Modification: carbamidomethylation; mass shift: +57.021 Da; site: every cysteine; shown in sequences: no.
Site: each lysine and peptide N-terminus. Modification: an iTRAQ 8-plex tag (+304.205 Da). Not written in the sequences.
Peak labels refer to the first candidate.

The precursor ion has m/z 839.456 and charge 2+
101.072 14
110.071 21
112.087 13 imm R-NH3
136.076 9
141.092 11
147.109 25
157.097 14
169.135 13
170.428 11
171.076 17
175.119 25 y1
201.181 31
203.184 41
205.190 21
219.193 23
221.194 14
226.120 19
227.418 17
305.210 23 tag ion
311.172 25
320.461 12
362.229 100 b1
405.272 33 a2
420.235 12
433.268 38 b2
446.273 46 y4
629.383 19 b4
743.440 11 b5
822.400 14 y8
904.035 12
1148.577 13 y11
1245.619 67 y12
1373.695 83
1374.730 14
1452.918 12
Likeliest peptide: GAPVNISSSDLTGR
Est. probability: 99%
Mods: only the fixed ones | Elemental formula: C63[13C]7H120N21[15N]O25 | Monoisotopic mass: 1676.9000 Da | Observed mass: 1676.897 Da

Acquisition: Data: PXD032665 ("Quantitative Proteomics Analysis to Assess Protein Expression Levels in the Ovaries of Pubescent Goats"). In terms of species, the sample is from Capra hircus. Conditions of this sample: strain: Anhui white goat; material: ovary; itraq mix: prepubertal and pubertal ovaries. The digest was prepared with trypsin. Acquisition was done on Q Exactive HF.